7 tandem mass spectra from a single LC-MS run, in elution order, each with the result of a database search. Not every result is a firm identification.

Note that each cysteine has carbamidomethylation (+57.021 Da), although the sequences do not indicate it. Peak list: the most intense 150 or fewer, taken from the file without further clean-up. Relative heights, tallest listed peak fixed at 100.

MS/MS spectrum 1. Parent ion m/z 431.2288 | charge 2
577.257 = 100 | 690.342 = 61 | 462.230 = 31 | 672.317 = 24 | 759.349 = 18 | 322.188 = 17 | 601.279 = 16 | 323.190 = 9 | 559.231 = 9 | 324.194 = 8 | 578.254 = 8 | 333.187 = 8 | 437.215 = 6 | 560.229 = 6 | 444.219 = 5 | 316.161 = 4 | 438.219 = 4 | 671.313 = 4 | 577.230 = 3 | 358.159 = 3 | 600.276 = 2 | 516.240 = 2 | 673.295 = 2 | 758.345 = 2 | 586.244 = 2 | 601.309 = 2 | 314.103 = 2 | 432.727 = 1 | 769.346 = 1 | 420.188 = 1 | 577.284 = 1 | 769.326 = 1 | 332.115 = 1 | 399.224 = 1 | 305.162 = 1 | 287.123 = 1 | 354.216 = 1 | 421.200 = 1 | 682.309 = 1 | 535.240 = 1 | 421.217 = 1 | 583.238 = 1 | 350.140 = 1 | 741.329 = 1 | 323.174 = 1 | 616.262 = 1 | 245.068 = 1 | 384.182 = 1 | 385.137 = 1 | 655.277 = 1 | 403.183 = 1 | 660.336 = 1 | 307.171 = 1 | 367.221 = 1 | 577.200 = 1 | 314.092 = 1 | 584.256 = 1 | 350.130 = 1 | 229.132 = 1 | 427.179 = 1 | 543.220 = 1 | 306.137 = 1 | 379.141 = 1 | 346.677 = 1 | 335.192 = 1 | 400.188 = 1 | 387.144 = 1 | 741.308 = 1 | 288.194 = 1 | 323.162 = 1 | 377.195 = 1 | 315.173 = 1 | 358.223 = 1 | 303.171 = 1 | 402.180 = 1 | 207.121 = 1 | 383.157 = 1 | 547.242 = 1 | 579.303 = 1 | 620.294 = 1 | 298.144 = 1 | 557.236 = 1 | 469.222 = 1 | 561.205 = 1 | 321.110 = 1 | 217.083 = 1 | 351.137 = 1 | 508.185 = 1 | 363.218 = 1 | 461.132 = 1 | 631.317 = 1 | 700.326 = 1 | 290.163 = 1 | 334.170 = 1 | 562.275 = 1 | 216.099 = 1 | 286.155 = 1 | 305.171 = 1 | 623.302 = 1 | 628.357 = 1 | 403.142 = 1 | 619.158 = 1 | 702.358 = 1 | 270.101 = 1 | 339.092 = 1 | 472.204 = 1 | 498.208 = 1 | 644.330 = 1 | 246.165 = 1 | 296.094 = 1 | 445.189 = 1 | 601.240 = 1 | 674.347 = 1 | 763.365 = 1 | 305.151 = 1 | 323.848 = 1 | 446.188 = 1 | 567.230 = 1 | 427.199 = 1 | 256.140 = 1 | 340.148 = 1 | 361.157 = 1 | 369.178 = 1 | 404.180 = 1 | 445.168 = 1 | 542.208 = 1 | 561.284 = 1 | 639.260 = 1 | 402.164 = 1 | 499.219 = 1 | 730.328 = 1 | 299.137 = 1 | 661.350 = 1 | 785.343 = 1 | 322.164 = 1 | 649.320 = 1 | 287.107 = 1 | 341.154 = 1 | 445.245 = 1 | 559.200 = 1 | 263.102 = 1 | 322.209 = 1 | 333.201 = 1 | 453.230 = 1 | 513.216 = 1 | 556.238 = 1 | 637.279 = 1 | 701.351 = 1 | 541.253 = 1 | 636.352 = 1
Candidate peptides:
1) GLIDESAR picked at isotope +1 | 0.98
Explained peaks:
* 333.187 = y3
* 462.230 = y4
* 577.257 = y5
* 690.342 = y6
* 399.224 = b4
* 229.132 = y2-NH3
* 315.173 = y3-H2O
* 316.161 = y3-NH3
* 444.219 = y4-H2O
* 217.083 = internal-ES
* 340.148 = internal-IDE-H2O
* 358.159 = internal-IDE
* 403.142 = internal-DESA

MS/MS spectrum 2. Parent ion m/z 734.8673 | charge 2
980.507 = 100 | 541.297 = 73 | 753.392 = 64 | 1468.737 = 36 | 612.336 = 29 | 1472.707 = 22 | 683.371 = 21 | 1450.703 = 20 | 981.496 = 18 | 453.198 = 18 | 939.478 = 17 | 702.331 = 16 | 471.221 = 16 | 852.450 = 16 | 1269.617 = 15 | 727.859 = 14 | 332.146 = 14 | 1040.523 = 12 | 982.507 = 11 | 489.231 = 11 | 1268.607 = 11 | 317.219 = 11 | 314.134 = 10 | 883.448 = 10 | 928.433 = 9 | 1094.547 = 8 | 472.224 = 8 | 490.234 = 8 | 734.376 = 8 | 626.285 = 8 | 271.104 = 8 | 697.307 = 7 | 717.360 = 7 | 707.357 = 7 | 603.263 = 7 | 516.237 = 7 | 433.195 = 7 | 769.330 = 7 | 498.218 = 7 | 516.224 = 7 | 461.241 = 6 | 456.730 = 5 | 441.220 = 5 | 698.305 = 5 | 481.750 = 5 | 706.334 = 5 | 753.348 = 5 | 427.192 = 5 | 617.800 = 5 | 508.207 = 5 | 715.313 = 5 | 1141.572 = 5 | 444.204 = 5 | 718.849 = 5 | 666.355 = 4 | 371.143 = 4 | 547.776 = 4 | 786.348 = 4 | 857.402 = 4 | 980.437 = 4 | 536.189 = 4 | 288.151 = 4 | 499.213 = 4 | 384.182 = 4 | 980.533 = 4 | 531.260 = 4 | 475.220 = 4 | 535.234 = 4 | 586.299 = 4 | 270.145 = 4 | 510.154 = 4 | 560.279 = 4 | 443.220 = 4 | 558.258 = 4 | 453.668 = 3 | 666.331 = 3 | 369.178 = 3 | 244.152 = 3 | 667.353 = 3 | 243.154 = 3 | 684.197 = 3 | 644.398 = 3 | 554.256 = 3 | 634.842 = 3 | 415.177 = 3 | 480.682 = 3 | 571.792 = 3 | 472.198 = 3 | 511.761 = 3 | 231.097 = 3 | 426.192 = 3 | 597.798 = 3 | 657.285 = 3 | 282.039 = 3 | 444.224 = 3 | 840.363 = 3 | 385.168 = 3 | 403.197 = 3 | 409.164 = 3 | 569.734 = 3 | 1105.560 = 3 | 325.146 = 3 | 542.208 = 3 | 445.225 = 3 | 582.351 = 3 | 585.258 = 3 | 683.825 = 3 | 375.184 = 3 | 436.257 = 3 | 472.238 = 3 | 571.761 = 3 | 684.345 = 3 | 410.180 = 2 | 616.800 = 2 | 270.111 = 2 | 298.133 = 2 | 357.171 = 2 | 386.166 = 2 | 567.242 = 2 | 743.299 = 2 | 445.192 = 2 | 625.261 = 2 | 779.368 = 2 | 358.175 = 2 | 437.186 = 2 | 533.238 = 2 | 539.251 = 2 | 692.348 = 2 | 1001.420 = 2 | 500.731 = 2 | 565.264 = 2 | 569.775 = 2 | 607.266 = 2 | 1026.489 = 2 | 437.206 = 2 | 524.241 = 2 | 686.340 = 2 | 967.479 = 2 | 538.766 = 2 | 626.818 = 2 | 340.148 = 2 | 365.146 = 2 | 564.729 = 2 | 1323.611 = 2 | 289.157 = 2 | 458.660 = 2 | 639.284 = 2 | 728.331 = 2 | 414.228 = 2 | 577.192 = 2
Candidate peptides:
1) SLSSNPEAAAPAEPK | 0.99
Explained peaks:
* 541.297 = y5
* 612.336 = y6
* 683.371 = y7
* 883.448 = y9
* 980.507 = y10
* 1094.547 = y11
* 547.776 = y11^2+
* 1268.607 = y13
* 288.151 = b3
* 375.184 = b4
* 489.231 = b5
* 715.313 = b7
* 786.348 = b8
* 857.402 = b9
* 928.433 = b10
* 666.355 = y7-NH3
* 481.750 = y10-H2O^2+
* 538.766 = y11-H2O^2+
* 626.285 = y13-NH3^2+
* 270.145 = b3-H2O
* 357.171 = b4-H2O
* 471.221 = b5-H2O
* 472.198 = b5-NH3
* 697.307 = b7-H2O
* 769.330 = b8-NH3
* 840.363 = b9-NH3
* 369.178 = internal-PEAA
* 386.166 = internal-SSNP
* 472.224 = b5-H2O isotope
* 667.353 = y7-NH3 isotope
* 698.305 = b7-H2O isotope
* 1269.617 = y13 isotope

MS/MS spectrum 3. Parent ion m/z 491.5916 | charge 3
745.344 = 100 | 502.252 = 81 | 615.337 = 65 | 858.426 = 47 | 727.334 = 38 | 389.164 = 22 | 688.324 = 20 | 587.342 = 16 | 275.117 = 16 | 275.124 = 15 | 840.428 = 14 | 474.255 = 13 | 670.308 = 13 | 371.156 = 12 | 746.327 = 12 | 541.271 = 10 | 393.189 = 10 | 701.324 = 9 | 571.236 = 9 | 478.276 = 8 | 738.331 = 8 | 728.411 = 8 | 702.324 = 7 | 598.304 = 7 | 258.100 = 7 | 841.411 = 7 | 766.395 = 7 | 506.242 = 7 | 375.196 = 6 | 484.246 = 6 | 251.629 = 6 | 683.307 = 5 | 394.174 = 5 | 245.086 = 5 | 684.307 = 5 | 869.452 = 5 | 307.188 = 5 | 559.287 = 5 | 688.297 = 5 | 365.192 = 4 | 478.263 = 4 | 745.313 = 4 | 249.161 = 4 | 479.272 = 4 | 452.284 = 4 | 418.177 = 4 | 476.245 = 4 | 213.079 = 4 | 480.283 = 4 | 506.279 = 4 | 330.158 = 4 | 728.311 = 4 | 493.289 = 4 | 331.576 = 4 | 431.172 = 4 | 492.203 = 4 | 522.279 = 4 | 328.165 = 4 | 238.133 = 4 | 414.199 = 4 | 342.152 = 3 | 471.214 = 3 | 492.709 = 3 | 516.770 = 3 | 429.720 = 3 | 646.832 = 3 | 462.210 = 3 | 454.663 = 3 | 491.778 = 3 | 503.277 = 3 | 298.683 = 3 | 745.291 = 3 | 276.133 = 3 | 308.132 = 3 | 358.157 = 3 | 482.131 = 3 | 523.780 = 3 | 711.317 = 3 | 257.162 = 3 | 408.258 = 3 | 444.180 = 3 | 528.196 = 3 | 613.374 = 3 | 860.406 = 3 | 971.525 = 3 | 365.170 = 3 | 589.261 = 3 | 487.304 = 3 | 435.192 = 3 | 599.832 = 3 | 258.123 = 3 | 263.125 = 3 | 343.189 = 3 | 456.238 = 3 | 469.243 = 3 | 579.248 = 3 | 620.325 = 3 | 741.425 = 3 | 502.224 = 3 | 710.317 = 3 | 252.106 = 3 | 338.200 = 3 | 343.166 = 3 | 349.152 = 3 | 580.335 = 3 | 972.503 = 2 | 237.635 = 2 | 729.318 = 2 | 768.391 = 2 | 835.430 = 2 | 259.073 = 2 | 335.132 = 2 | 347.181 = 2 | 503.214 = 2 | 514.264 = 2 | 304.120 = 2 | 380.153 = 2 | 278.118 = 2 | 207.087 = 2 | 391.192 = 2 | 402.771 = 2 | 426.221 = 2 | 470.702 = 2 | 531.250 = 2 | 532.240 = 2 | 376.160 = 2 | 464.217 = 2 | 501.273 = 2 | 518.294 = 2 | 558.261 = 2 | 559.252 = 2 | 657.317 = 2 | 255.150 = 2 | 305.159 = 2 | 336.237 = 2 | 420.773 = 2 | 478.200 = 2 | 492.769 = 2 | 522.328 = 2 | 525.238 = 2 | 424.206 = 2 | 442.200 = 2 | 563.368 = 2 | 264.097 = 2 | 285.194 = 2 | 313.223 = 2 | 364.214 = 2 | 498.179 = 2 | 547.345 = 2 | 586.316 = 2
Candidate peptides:
1) HHNLLIGET(-h2o)TAER | 0.85
Explained peaks:
* 375.196 = y3
* 476.245 = y4
* 559.287 = y5
* 688.324 = y6
* 745.344 = y7
* 858.426 = y8
* 429.720 = y8^2+
* 971.525 = y9
* 599.832 = y11^2+
* 275.124 = b2
* 389.164 = b3
* 502.252 = b4
* 251.629 = b4^2+
* 615.337 = b5
* 728.411 = b6
* 541.271 = y5-H2O
* 670.308 = y6-H2O
* 727.334 = y7-H2O
* 728.311 = y7-NH3
* 840.428 = y8-H2O
* 841.411 = y8-NH3
* 371.156 = b3-H2O
* 484.246 = b4-H2O
* 598.304 = b5-NH3
* 474.255 = a4
* 587.342 = a5
* 252.106 = internal-HN
* 365.192 = internal-HNL
* 478.276 = internal-HNLL
* 729.318 = y7-NH3 isotope

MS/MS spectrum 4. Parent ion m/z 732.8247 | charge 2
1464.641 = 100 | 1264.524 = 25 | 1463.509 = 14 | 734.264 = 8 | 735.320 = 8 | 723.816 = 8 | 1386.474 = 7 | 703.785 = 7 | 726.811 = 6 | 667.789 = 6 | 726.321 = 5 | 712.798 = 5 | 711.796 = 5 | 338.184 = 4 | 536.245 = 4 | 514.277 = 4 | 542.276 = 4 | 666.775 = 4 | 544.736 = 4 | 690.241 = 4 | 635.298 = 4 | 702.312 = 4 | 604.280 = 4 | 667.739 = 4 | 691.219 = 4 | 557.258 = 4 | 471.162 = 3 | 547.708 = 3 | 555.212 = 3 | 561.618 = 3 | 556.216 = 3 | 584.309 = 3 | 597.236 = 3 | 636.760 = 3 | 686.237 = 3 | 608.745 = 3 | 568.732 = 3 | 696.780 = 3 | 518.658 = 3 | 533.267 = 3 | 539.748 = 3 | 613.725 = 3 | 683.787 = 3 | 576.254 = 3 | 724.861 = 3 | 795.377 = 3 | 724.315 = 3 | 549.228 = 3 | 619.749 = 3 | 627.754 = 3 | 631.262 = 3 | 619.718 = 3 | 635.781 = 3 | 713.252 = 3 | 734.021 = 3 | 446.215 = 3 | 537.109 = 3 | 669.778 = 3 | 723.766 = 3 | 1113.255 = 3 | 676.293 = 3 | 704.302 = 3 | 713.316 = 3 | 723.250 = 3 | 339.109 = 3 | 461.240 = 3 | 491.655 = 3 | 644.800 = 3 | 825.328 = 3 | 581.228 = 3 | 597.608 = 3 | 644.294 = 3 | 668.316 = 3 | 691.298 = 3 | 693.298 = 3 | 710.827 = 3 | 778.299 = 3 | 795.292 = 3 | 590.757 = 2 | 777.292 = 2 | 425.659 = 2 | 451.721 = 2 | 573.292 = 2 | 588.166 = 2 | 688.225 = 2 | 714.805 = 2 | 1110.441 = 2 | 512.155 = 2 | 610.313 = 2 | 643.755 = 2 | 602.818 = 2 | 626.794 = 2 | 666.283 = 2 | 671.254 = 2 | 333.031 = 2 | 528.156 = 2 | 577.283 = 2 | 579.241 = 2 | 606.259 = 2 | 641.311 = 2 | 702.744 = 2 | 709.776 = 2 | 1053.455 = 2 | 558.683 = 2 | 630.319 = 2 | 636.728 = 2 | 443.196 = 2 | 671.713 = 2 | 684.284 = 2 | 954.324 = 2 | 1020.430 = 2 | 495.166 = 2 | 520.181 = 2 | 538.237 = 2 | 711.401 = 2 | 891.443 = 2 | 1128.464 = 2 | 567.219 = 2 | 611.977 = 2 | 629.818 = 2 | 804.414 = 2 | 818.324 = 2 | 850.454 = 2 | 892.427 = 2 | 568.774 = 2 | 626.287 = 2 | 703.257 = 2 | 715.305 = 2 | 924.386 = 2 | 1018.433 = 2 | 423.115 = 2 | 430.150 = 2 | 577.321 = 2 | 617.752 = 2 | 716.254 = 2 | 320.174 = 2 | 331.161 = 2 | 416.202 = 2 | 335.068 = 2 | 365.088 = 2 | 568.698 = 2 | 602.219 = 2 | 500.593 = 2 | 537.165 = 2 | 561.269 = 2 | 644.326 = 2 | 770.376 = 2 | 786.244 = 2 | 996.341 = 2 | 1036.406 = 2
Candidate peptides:
1) VTHGFTMDENGEK | 0.40
Explained peaks:
* 576.254 = y5
* 691.298 = y6
* 1264.524 = y11
* 338.184 = b3
* 542.276 = b5
* 1018.433 = b9
* 1110.441 = y10-NH3
* 320.174 = b3-H2O
* 514.277 = a5
* 723.816 = precursor-H2O^2+
* 724.315 = precursor-H2O^2+ isotope

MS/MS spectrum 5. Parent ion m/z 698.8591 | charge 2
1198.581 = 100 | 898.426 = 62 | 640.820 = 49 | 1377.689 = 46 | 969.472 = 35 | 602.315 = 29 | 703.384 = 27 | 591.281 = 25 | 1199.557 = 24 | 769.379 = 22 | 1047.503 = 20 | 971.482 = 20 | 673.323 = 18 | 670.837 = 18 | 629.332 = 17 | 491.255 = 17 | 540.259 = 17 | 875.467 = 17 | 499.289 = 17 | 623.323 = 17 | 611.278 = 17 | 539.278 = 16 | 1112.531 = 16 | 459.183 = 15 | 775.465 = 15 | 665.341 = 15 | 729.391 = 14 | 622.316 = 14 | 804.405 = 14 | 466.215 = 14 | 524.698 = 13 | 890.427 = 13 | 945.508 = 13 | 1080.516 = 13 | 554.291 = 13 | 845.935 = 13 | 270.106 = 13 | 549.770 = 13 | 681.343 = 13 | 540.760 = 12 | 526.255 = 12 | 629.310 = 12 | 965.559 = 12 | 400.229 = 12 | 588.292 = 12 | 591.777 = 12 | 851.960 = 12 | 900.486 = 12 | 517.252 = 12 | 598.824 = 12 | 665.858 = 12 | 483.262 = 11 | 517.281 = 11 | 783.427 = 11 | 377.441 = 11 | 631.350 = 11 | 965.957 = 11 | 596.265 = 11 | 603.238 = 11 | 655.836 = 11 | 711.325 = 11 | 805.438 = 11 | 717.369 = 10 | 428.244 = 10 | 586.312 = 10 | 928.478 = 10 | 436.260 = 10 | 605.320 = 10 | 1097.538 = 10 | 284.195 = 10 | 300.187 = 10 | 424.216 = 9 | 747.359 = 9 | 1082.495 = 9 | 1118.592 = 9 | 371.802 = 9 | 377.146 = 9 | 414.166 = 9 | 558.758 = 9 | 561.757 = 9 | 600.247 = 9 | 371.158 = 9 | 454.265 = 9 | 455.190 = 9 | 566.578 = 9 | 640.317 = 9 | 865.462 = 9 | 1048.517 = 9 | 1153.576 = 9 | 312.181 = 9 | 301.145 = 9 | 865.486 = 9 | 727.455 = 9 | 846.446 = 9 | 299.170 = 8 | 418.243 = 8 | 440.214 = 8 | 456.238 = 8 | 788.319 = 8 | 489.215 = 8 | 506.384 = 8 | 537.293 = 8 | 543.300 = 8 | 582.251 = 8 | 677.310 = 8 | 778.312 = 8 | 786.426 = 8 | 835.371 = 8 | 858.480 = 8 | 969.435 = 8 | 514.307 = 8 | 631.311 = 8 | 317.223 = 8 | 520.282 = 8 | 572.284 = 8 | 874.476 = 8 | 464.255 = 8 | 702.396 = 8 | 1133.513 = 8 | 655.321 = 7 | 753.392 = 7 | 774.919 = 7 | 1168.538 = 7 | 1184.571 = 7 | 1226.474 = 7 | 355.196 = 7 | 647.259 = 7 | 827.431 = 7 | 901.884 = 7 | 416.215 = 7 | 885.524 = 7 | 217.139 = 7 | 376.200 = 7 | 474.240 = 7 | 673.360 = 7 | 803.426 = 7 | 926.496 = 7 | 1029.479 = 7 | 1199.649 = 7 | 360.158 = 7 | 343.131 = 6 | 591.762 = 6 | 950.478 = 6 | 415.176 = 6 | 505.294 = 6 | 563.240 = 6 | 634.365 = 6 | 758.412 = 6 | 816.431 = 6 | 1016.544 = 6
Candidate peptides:
1) VVTQAEFDAW(kyn)VK | 0.85
Explained peaks:
* 436.260 = y3
* 622.316 = y5
* 769.379 = y6
* 898.426 = y7
* 969.472 = y8
* 1097.538 = y9
* 1198.581 = y10
* 300.187 = b3
* 428.244 = b4
* 499.289 = b5
* 890.427 = b8
* 418.243 = y3-H2O
* 376.200 = y6-H2O^2+
* 1080.516 = y9-NH3
* 540.259 = y9-H2O^2+
* 591.281 = y10-NH3^2+
* 640.317 = y11-H2O^2+
* 640.820 = y11-NH3^2+
* 1133.513 = b10-H2O
* 377.146 = internal-DAW(kyn)
* 540.760 = y9-H2O^2+ isotope
* 591.777 = y10-NH3^2+ isotope

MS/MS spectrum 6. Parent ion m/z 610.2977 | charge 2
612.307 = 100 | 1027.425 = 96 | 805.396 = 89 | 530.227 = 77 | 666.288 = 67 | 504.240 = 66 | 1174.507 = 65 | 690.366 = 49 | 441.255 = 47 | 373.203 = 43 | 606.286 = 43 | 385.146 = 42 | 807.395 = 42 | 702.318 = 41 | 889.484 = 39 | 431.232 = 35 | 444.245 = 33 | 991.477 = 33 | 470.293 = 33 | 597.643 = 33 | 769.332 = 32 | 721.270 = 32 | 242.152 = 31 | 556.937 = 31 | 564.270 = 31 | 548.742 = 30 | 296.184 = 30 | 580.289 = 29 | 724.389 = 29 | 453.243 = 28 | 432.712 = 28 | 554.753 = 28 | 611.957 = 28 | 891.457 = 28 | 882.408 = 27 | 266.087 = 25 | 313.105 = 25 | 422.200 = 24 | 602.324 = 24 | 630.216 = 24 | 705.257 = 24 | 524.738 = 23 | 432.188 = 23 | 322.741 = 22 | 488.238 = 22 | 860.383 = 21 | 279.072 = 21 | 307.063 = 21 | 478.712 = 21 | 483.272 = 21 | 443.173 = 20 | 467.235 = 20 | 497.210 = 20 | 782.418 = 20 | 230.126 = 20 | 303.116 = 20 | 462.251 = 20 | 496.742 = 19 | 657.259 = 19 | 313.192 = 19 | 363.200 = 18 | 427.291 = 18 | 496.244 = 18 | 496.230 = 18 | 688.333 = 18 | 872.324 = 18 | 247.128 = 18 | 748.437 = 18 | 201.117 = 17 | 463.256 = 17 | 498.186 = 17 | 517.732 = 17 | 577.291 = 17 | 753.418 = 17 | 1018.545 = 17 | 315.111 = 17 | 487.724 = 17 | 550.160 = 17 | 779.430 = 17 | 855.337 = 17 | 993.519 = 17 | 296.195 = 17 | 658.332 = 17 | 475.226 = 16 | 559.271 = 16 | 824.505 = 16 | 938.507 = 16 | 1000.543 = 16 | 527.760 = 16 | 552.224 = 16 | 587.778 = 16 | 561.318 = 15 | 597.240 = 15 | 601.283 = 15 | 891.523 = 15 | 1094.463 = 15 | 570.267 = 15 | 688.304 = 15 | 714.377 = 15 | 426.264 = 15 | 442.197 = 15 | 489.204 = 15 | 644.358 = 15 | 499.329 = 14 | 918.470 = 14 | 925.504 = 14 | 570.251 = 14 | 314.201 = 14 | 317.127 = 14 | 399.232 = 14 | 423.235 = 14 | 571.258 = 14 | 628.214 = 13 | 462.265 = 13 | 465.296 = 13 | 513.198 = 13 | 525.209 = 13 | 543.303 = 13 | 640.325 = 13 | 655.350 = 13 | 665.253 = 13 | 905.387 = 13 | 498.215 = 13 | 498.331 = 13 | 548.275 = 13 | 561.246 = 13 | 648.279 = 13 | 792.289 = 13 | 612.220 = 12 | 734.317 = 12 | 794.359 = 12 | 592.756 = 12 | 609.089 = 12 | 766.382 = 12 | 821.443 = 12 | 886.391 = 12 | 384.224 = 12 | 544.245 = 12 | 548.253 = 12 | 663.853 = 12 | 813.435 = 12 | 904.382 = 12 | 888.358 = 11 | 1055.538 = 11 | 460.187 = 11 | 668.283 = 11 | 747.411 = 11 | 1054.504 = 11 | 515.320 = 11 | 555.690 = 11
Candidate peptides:
1) DLWDIDSKVE | 0.99
Explained peaks:
* 247.128 = y2
* 462.251 = y4
* 577.291 = y5
* 690.366 = y6
* 805.396 = y7
* 991.477 = y8
* 496.244 = y8^2+
* 530.227 = b4
* 444.245 = y4-H2O
* 559.271 = y5-H2O
* 487.724 = y8-NH3^2+
* 478.712 = b8-NH3^2+
* 1054.504 = b9-H2O
* 527.760 = b9-H2O^2+
* 601.283 = precursor-H2O^2+
* 496.742 = y8^2+ isotope

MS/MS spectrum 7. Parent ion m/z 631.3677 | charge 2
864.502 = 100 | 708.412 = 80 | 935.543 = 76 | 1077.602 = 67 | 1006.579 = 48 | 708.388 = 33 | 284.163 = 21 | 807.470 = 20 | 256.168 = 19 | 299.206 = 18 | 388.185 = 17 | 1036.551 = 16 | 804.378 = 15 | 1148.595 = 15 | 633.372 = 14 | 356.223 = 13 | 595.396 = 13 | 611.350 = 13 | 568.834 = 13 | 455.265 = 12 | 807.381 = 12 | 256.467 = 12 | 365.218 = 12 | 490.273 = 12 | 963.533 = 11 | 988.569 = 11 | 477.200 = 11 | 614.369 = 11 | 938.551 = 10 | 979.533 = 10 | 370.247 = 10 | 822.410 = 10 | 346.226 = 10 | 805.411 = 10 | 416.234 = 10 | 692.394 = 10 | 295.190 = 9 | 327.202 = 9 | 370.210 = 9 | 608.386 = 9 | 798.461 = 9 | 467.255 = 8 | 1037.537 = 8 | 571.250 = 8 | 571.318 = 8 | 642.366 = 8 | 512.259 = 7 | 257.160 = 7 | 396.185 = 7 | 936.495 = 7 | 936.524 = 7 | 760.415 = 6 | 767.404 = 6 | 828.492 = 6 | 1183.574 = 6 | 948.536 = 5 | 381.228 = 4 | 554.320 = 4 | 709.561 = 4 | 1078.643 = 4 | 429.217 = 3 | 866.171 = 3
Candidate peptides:
1) AIAAAGVPVFAFK | 0.99
Explained peaks:
* 365.218 = y3
* 611.350 = y5
* 708.412 = y6
* 807.470 = y7
* 864.502 = y8
* 935.543 = y9
* 1006.579 = y10
* 1077.602 = y11
* 256.168 = b3
* 327.202 = b4
* 455.265 = b6
* 554.320 = b7
* 633.372 = b8-H2O
* 299.206 = a4

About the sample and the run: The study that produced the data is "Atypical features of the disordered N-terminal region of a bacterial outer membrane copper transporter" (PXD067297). Sample: Caulobacter vibrioides NA1000. Protease used: trypsin. Acquisition was done on timsTOF Pro.